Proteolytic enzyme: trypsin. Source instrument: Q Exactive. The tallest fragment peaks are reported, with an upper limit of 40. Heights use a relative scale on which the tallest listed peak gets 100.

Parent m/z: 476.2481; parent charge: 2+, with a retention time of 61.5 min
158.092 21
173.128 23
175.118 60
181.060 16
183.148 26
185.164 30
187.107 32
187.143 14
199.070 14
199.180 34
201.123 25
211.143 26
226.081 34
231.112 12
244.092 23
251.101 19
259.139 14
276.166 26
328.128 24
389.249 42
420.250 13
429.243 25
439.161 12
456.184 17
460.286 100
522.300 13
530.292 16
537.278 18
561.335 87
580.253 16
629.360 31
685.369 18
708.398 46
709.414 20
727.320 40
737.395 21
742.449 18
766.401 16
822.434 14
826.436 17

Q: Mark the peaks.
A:
- 175.118: y(1)
- 276.166: y(2)
- 389.249: y(3)
- 460.286: y(4)
- 561.335: y(5)
- 708.398: y(6)
- 244.092: b(2)
- 158.092: y(1)-NH3
- 259.139: y(2)-NH3
- 226.081: b(2)-H2O

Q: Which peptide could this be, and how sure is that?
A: ENFTALTR
ID confidence: almost certain